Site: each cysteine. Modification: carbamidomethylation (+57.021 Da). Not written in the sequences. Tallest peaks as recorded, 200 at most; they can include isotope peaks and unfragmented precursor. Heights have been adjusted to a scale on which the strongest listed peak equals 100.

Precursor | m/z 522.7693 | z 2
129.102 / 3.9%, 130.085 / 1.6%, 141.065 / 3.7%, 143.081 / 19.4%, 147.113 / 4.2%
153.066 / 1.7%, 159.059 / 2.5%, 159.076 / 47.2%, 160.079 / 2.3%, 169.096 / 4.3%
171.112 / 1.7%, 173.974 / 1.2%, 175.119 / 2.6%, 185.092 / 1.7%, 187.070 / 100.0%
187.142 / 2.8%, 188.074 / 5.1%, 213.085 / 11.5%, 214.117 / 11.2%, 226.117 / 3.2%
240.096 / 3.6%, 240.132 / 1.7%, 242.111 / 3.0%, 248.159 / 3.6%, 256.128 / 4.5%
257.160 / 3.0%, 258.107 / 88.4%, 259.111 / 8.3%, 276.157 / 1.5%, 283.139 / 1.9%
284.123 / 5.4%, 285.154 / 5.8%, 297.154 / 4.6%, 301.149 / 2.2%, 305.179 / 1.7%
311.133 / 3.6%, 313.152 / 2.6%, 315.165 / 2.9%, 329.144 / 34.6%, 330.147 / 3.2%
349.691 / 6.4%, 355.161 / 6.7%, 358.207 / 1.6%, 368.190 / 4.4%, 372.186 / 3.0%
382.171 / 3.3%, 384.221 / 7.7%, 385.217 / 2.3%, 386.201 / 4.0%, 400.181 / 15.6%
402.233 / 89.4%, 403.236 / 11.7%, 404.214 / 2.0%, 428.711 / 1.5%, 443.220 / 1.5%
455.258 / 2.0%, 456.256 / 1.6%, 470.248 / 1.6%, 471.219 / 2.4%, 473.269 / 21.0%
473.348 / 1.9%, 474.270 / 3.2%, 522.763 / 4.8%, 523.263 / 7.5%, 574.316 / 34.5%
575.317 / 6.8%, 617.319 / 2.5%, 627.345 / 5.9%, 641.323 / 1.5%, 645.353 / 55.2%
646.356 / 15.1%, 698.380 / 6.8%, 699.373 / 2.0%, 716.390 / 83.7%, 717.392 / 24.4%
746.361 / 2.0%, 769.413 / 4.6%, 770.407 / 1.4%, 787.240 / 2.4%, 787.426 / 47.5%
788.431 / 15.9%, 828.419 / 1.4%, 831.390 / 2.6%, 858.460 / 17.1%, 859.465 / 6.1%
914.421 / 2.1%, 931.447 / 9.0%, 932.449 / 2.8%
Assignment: DAAAAATAPGTK (high, 99%)
PTMs: none | Molecular formula: C43H73N13O17 | Theoretical neutral mass: 1043.5247 Da | Precursor mass error: -0.7 ppm | Intensity explained: 88% | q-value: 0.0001 | Source protein: Probable glutamine--tRNA ligase (qars-1, O62431) | Position in protein: 199-210
Assignments: 147.113 y(1) | 248.159 y(2) | 305.179 y(3) | 402.233 y(4) | 473.269 y(5) | 574.316 y(6) | 645.353 y(7) | 716.390 y(8) | 787.426 y(9) | 858.460 y(10) | 187.070 b(2) | 258.107 b(3) | 329.144 b(4) | 400.181 b(5) | 471.219 b(6) | 129.102 y(1)-H2O | 130.085 y(1)-NH3 | 384.221 y(4)-H2O | 455.258 y(5)-H2O | 627.345 y(7)-H2O | 698.380 y(8)-H2O | 349.691 y(8)-H2O++ | 769.413 y(9)-H2O | 770.407 y(9)-NH3 | 240.096 b(3)-H2O | 311.133 b(4)-H2O | 382.171 b(5)-H2O | 159.076 a(2) | 301.149 a(4) | 372.186 a(5) | 443.220 a(6) | 522.763 precursor++ | 143.081 internal AA | 169.096 internal AP | 214.117 internal AAA | 226.117 internal APG | 256.128 internal PGT | 285.154 internal AAAA | 315.165 internal AAAT | 160.079 a(2) 13C | 188.074 b(2) 13C | 259.111 b(3) 13C | 330.147 b(4) 13C | 403.236 y(4) 13C | 474.270 y(5) 13C | 575.317 y(6) 13C | 646.356 y(7) 13C | 717.392 y(8) 13C | 788.431 y(9) 13C | 859.465 y(10) 13C

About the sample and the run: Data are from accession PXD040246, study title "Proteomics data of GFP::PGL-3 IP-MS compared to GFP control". Source species: Caenorhabditis elegans. The sample: material: embryos; treatment: heat stress (26 °C); extract: GFP-Trap immunoprecipitation. The proteins underwent trypsin digestion. Instrument = Orbitrap Exploris 480; fragmentation = HCD.